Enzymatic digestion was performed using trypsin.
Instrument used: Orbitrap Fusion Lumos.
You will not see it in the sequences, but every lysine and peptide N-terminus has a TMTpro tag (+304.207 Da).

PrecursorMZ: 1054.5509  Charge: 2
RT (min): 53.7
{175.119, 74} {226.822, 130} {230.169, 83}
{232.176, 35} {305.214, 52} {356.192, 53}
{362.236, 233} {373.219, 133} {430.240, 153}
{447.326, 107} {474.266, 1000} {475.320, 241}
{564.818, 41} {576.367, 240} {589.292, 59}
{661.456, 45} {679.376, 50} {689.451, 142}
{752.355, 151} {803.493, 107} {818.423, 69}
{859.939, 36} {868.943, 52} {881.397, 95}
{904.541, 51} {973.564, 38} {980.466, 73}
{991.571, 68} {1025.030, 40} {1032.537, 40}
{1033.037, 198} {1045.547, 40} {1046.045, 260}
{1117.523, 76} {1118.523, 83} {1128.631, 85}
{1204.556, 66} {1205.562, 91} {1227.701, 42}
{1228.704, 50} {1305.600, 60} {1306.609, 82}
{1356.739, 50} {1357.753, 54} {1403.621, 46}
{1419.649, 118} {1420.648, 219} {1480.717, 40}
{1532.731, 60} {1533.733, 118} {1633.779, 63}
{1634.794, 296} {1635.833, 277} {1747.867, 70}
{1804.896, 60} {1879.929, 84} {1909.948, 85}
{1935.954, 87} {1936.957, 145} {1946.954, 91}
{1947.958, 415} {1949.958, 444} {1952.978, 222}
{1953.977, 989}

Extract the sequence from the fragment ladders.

The precursor has m/z 1054.5509 and charge 2+, which gives a neutral mass of 2107.087 Da.

y series, reading in from the C-terminus, initial value water plus a proton (19.018):
y1 175.119: +156.101 = R
y3 373.219: +198.100 = possibly P + T
y4 474.266: +101.047 = T
y5 589.292: +115.026 = D
y6 752.355: +163.063 = Y
y7 881.397: +129.042 = E
y8 980.466: +99.069 = V
y9 1117.523: +137.057 = H
y10 1204.556: +87.033 = S
y11 1305.600: +101.044 = T
y12 1419.649: +114.049 = N
y13 1532.731: +113.082 = L/I
y14 1633.779: +101.048 = T
Gap from the last y ion to MH+: 474.32 = possibly A + V, or G + L/I, after taking off the terminal +304.21

b ladder from the N-terminus, baseline proton = 1.007:
b1 362.236: +361.229 = G with the terminal +304.21
b2 475.320: +113.084 = L/I
b3 576.367: +101.047 = T
b4 689.451: +113.084 = L/I
b5 803.493: +114.042 = N
b6 904.541: +101.048 = T
b7 991.571: +87.030 = S
b8 1128.631: +137.060 = H
b9 1227.701: +99.070 = V
b10 1356.739: +129.038 = E

Combined: GLTLNTSHVEYDT<gap 198.100>R. These steps give only the mass of each gap. Read L as L or I.

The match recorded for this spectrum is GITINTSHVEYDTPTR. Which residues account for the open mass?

PT weighs 198.100, for the gap of 198.100.
The whole peptide comes to 2107.087 Da, against 2107.087 measured.

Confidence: 99%
Annotated peaks: 175.119 -> y1, 305.214 -> intact tag, 356.192 -> y3-NH3, 362.236 -> b1, 373.219 -> y3, 447.326 -> a2, 474.266 -> y4, 475.320 -> b2, 564.818 -> b8^2+, 576.367 -> b3, 589.292 -> y5, 661.456 -> a4, 689.451 -> b4, 752.355 -> y6, 803.493 -> b5, 881.397 -> y7, 904.541 -> b6, 973.564 -> b7-H2O, 980.466 -> y8, 991.571 -> b7, 1045.547 -> precursor-H2O^2+, 1046.045 -> precursor-NH3^2+, 1117.523 -> y9, 1118.523 -> y9 M+1, 1128.631 -> b8, 1204.556 -> y10, 1205.562 -> y10 M+1, 1227.701 -> b9, 1228.704 -> b9 M+1, 1305.600 -> y11, 1306.609 -> y11 M+1, 1356.739 -> b10, 1357.753 -> b10 M+1, 1419.649 -> y12, 1532.731 -> y13, 1633.779 -> y14